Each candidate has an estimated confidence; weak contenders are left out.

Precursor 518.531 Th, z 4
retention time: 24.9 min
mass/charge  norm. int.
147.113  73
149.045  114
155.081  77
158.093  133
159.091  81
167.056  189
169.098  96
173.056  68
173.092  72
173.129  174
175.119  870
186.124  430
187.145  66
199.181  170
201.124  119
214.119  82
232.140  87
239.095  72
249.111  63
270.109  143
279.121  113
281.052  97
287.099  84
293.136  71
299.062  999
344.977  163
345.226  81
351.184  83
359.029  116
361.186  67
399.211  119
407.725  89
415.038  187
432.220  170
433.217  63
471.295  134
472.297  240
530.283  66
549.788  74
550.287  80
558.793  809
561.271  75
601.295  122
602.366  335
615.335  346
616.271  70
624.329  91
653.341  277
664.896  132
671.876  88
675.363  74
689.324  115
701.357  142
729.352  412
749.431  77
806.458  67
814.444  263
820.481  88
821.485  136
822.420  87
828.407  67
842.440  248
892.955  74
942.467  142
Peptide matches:
1. LSERDQLIGTLRQEAADR, 99%
Modified residues: none
Calculated monoisotopic mass: 2070.0818 Da
Intensity explained: 45%
Backbone bonds with an ion: 12 of 17
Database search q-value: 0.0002
Protein: OmpA-like domain-containing protein (NITMOv2_2507, A0A0K2GD97)
Residues: 239-256
Residues the ladder does not order: E3-D5, T10-R12, A16-D17
Fragment ions:
158.093 y(1)-NH3
173.129 a(2)
175.119 y(1)
201.124 b(2)
361.186 y(3)
432.220 y(4)
530.283 y(9)++
549.788 y(10)-H2O++
550.287 y(10)-NH3++
558.793 y(10)++
561.271 y(5)
601.295 b(5)
615.335 y(11)++
624.329 y(16)+++
653.341 y(17)+++
671.876 y(12)++
689.324 y(6)
701.357 a(6)
729.352 b(6)
814.444 a(7)
828.407 y(7)-NH3
842.440 b(7)

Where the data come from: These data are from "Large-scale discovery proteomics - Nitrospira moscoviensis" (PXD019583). The sample was sourced from Nitrospira moscoviensis. Experimental condition: strain: M-1; genome: NZ_CP011801.1; material: cells; medium: NOB mineral salts medium with nitrite; setting: membrane bioreactor, steady state; extract: membrane protein fraction (DDM solubilised). Protease: trypsin. The instrument in this experiment was Q Exactive.